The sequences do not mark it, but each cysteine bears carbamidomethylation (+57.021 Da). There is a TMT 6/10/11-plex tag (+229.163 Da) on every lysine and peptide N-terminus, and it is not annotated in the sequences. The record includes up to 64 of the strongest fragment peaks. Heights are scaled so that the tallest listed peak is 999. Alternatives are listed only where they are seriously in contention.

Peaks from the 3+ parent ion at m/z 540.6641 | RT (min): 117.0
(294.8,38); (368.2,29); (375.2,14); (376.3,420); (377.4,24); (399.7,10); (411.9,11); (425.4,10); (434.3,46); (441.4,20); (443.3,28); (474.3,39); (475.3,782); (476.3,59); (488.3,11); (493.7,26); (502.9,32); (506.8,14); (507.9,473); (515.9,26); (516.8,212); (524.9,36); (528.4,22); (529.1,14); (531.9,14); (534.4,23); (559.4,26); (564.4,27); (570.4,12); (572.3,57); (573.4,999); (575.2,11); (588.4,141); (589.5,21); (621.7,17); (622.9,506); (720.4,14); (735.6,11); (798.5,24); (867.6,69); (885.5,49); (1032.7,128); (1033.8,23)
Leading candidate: QLTPESFIVK
ID confidence: 0.99
Mods: only the fixed ones; Elemental formula: C70[13C]8H128N14[15N]2O20; Precursor error: +0.3 ppm; Explained intensity: 90%; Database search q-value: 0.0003; Neutral mass: 1618.970 Da
Marked peaks:
294.8	y3++
368.2	y4++
376.3	y1+
377.4	y1+ isotope
434.3	b6-H2O++
475.3	y2+
507.9	b7-H2O++
515.9	y7-H2O++
516.8	b7++
524.9	y7++
564.4	b8-H2O++
572.3	b3+
573.4	b8++
588.4	y3+
589.5	y3+ isotope
622.9	b9++
798.5	b5+
867.6	b6-H2O+
885.5	b6+
1032.7	b7+
1033.8	b7+ isotope

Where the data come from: This sample is of Paratrimastix pyriformis origin. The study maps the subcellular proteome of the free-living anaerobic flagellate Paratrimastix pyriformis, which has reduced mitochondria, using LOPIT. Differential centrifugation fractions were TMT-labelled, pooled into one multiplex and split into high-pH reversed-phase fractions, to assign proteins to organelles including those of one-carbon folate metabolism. Conditions of this sample: material: cells; tmt channels: differential centrifugation subcellular fractions (LOPIT). The digesting enzyme was trypsin. Measured on Orbitrap Fusion (CID). Fragments were measured at unit resolution, so match them within 0.5 m/z.